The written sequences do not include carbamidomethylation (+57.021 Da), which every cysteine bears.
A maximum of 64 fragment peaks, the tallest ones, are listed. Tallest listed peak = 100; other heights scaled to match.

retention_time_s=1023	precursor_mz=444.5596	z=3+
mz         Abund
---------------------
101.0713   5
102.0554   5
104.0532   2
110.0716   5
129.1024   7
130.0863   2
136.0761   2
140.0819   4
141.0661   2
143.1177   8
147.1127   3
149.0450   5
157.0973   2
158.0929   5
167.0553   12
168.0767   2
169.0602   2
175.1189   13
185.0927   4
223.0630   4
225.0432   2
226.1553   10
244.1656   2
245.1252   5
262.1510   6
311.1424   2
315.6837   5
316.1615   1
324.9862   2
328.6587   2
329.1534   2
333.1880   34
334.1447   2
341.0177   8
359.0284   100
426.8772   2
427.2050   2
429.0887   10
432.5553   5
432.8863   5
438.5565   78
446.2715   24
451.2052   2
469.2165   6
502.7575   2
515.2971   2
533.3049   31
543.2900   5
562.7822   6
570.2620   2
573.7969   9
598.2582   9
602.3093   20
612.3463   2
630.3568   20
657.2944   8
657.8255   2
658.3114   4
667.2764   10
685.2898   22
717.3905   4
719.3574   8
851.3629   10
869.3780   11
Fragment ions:
- y1 +R, 175.1189
- y2 +S, 262.1510
- y3 +A, 333.1880
- y4 +L, 446.2715
- y5 +S, 533.3049
- y6 +P, 630.3568
- y6++, 315.6837
- y7 +S, 717.3905
- y11++, 573.7969
- y12++ +G, 602.3093
- y3-NH3, 316.1615
- y5-H2O, 515.2971
- y6-H2O, 612.3463
- b2-H2O, 168.0767
- b2-NH3, 169.0602
- b5-NH3, 469.2165
- b6-NH3, 598.2582
- b7-NH3, 685.2898
- b9-NH3, 869.3780
- a1, 101.0713
- a2, 158.0929
- a3, 245.1252
- precursor-H2O+++, 438.5565
- SP-CO internal, 157.0973
- SP internal, 185.0927
- E immonium, 102.0554
Hits: {"QGSGRESPSLASR": "secure"}
Modified residues: none; Theoretical neutral mass: 1330.6589 Da; Share of listed intensity explained: 55%; Cleavages seen: 9 of 12; Neutral mass: 1330.657 Da

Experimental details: Sample source (organism): Homo sapiens. Sample details: strain: U2OS; extract: His10-SUMO-2 conjugate purification (denaturing). The proteins underwent trypsin digestion. The spectra were recorded with HCD fragmentation.